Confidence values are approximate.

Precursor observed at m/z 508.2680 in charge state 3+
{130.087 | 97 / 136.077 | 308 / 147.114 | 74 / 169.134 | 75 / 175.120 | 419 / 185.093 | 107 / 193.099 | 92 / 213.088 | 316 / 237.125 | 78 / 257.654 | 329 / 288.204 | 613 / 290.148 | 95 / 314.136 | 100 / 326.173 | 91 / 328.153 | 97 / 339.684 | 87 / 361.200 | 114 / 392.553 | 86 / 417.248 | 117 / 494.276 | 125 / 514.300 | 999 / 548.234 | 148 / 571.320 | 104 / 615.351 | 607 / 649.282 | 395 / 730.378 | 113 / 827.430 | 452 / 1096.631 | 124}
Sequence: DKIHTTPDTPEIR
Confidence: 99%
Modifications: none
Calculated mass: 1521.7787 Da
Precursor error: +2.3 ppm
Bonds covered: 8 of 12
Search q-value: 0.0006
Precursor neutral mass: 1521.782 Da
Residues the ladder does not order: D1-H4
Annotation: y4+ at 514.300, y2+ at 288.204, y5+ at 615.351, y7+ at 827.430, y1+ at 175.120, y4++ at 257.654, int(PD) at 213.088, b4+ at 494.276, y3+ at 417.248, y6+ at 730.378, int(PD-CO) at 185.093, int(TPD) at 314.136, int(TPE) at 328.153, b6-H2O++ at 339.684

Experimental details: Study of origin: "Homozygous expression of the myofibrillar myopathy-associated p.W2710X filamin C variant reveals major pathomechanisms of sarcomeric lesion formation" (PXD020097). The sample under study is from Mus musculus. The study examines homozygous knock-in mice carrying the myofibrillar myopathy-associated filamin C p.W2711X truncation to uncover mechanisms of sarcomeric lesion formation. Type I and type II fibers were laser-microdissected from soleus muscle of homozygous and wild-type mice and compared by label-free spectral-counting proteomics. Conditions of this sample: material: soleus muscle fiber sarcoplasm, laser-microdissected; extract: tryptic digest. The enzyme used for digestion was trypsin. Instrument = Q Exactive.